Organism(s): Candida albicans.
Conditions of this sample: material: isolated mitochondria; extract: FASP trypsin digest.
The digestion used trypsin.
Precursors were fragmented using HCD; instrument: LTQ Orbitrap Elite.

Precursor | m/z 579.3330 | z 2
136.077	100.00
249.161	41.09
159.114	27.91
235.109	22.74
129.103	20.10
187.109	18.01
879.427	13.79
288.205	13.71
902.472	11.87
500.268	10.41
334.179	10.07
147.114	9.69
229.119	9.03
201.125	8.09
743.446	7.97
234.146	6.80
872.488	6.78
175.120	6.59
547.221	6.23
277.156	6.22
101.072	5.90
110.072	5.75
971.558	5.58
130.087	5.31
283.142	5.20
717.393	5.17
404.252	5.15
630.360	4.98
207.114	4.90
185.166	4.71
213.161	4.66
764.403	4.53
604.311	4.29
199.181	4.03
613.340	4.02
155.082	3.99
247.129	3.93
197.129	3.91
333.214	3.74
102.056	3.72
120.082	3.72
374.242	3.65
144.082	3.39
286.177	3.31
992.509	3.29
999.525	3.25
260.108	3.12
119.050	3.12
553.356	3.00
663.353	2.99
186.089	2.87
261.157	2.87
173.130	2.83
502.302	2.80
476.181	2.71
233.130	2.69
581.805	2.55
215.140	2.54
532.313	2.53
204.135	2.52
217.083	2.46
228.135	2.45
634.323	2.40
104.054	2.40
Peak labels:
| m/z | ion |
|---|---|
| 147.114 | y1 |
| 374.242 | y3 |
| 502.302 | y4 |
| 630.360 | y5 |
| 743.446 | y6 |
| 872.488 | y7 |
| 971.558 | y8 |
| 187.109 | b2 |
| 286.177 | b3 |
| 129.103 | y1-H2O |
| 130.087 | y1-NH3 |
| 159.114 | a2 |
| 101.072 | imm(Q) |
| 102.056 | imm(E) |
Possible sequences:
- SVVEIQQNIK, probability 0.99
PTMs: none | Monoisotopic mass: 1156.6452 Da | Share of listed intensity explained: 24% | Backbone bonds with an ion: 7 of 9 | Measured neutral mass: 1156.651 Da | Stretches of unproven order: S1-V2, N8-I9